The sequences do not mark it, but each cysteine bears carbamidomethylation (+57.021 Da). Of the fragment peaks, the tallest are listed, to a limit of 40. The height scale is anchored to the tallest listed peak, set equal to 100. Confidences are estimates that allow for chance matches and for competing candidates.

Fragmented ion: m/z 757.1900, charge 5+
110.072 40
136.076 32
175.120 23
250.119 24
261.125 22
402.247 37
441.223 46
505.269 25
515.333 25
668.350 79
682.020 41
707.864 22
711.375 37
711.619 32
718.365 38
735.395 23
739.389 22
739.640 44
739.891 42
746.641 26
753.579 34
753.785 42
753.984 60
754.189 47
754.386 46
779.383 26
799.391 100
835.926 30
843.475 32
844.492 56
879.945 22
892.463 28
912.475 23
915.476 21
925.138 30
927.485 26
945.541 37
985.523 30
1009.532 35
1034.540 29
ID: ERPYIIAGLHFDQEVNHYKGKNYPIMNLHER
Probability: 0.90
Chemical formula: C171H257N49O47S; Cleavages seen: 8 of 30; Source protein: Ethanolamine-phosphate cytidylyltransferase (PCYT2, Q99447); Protein positions: 241-271; Taxon: Homo sapiens; Measured neutral mass: 3780.914 Da
Matched peaks: 110.072 (imm. H) | 136.076 (imm. Y) | 175.120 (y1) | 441.223 (y3) | 505.269 (y8++) | 668.350 (y5) | 707.864 (y11++) | 753.785 (precursor-NH3^5) | 753.984 (precursor-NH3^5 isotope) | 754.189 (precursor-NH3^5 2nd isotope) | 754.386 (precursor-NH3^5 3rd isotope) | 799.391 (y6) | 843.475 (b7) | 912.475 (y7) | 925.138 (b23+++) | 1009.532 (y8)

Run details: The origin of the sample is Homo sapiens. Acquired with HCD fragmentation.